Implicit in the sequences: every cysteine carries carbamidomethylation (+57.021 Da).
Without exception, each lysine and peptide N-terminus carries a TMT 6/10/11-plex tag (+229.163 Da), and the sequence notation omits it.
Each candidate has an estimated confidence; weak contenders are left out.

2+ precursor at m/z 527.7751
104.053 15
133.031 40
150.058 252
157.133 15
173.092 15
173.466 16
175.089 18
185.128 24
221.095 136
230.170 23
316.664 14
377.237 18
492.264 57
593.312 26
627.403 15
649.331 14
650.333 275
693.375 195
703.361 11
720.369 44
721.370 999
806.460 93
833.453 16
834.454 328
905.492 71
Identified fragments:
- 104.05: immonium M
- 150.06: y1
- 157.13: internal-AL-CO
- 185.13: internal-AL
- 221.10: y2
- 230.17: cleaved tag
- 377.24: b1
- 492.26: b2
- 593.31: b3
- 650.33: b4
- 693.38: a5
- 703.36: b5-H2O
- 721.37: b5
- 806.46: a6
- 834.45: b6
- 905.49: b7
Possible peptides: {"FDTGALAM": "99%"}
Modified residues: only the fixed ones
Theoretical neutral mass: 1053.5368 Da
Precursor error: -1.1 ppm
Explained intensity: 93%
Bonds covered: 7 of 7
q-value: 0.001
Protein match: 40S ribosomal protein S4 (CTHT_0012920, G0S1A6)
Taxon: Chaetomium thermophilum

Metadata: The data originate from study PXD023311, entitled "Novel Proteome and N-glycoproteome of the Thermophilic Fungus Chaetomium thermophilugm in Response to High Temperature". Organism(s): Thermochaetoides thermophila. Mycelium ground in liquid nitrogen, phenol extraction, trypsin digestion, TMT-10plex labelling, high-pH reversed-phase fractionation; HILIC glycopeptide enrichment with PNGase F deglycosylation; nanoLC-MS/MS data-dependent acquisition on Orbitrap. Conditions of this sample: strain: CGMCC 3.17990; material: mycelium; medium: CCM medium; time: 3 days growth; temperature: 30, 50 and 55 °C mixed in one TMT set; fraction: 1. The peptides result from digestion with trypsin. Mass spectrometer: Q Exactive Plus. Fragmentation method: HCD.